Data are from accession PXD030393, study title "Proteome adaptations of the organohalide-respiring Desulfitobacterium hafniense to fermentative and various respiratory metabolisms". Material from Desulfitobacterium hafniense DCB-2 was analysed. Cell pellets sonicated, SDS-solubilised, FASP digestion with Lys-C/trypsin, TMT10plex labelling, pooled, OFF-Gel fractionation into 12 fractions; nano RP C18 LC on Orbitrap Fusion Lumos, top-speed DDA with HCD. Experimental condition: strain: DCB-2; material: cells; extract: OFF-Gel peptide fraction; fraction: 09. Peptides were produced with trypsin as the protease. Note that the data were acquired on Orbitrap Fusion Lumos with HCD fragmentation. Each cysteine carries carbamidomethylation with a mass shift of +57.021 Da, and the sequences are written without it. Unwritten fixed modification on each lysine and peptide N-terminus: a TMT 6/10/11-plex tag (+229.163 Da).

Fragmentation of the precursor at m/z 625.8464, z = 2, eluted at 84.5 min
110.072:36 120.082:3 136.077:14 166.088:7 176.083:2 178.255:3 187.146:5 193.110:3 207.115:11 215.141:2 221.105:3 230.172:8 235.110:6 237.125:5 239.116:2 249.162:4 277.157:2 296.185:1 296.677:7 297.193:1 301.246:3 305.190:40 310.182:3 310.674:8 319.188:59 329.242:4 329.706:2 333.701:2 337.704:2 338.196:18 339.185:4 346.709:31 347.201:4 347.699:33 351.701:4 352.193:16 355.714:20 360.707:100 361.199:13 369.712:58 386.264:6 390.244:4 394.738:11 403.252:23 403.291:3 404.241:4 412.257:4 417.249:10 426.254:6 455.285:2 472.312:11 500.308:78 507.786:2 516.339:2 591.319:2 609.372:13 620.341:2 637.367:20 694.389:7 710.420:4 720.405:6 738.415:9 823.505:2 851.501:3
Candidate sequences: {"VGNHTIYAF": "99%"}
Elemental formula: C56[13C]4H88N13[15N]O15
Theoretical neutral mass: 1249.6658 Da
Error: +9.9 ppm
Share of listed intensity explained: 67%
Protein match: Prokaryotic membrane lipoprotein lipid attachment site profile (Dhaf_0273, B8G0S2)
Protein positions: 69-77
Observed mass: 1249.678 Da
Peptide ends: one end was not made by the enzyme
Residues the ladder does not order: none
Annotation:
110.072  imm(H)
120.082  imm(F)
136.077  imm(Y)
166.088  y1
187.146  TI-CO internal
207.115  YA-CO internal
215.141  TI internal
221.105  HT-H2O internal
230.172  cleaved tag
235.110  YA internal
237.125  y2
239.116  HT internal
249.162  IY-CO internal
277.157  IY internal
301.246  a1
310.182  b4-H2O++
310.674  b4-NH3++
319.188  b4++
329.242  b1
360.707  b5-H2O++
361.199  b5-NH3++
369.712  b5++
386.264  b2
417.249  b6-H2O++
426.254  b6++
472.312  a3
500.308  b3
507.786  b7++
609.372  a4
620.341  b4-NH3
637.367  b4
710.420  a5
720.405  b5-H2O
738.415  b5
823.505  a6
851.501  b6